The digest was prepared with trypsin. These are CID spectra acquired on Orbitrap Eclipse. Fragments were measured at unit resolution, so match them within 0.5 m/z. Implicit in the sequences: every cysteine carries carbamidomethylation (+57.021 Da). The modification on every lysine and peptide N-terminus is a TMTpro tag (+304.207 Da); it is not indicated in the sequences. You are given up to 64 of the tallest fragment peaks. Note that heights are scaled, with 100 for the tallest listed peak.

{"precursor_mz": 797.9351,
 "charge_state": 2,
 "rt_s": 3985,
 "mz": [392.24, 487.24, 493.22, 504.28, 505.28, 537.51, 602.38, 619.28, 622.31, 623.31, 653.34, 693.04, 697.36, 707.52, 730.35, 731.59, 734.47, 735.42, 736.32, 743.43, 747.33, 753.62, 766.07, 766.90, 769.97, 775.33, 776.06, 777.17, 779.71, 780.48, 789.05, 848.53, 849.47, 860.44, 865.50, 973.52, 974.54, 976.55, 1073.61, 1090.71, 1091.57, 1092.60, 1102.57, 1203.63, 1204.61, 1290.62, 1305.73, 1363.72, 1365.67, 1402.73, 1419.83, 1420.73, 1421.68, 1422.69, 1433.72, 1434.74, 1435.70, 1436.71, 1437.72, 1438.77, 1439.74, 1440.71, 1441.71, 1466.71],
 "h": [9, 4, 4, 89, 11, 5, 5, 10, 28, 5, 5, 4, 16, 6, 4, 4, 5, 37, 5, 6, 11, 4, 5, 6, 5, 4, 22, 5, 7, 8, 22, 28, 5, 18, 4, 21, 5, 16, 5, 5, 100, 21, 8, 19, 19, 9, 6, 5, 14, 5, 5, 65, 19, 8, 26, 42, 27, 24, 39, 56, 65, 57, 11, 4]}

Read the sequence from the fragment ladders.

Converting the precursor at m/z 797.9351 (2+) to neutral mass gives 1593.856 Da.

y series | from C-terminus | start H2O + H+ (19.018):
y 504.28: +485.26 = a gap that this step does not resolve
y 619.28: +115.00 = D
y 747.33: +128.05 = Q
y 860.44: +113.11 = L/I
y 973.52: +113.08 = L/I
y 1102.57: +129.05 = E
y 1203.63: +101.06 = T
Between the last y ion and the whole peptide (MH+): 391.23 = S with the terminal +304.21

b ladder from the N-terminus, baseline proton = 1.007:
b1 392.24: +391.23 = S with the terminal +304.21
b2 493.22: +100.98 = T
b3 622.31: +129.09 = E
b4 735.42: +113.11 = L/I
b5 848.53: +113.11 = L/I
b6 976.55: +128.02 = Q
b7 1091.57: +115.02 = D
b8 1204.61: +113.04 = L/I
b9 1305.73: +101.12 = T
b10 1420.73: +115.00 = D
From the last b ion to the whole peptide (MH+ - H2O): 156.12 = R

Record: peptide STEILQDLTDR, matched; mass 1593.853 Da, calculated. The ladders do not distinguish L from I.

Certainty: 0.99
Peak annotations: 392.24 [b1], 493.22 [b2], 504.28 [y4], 505.28 [y4 13C], 619.28 [y5], 622.31 [b3], 623.31 [b3 13C], 707.52 [a4], 730.35 [y6-NH3], 735.42 [b4], 736.32 [b4 13C], 747.33 [y6], 789.05 [precursor-H2O^2], 848.53 [b5], 849.47 [b5 13C], 860.44 [y7], 973.52 [y8], 974.54 [y8 13C], 976.55 [b6], 1073.61 [b7-H2O], 1091.57 [b7], 1092.60 [b7 13C], 1102.57 [y9], 1203.63 [y10], 1204.61 [b8], 1305.73 [b9], 1402.73 [b10-H2O], 1420.73 [b10], 1421.68 [b10 13C]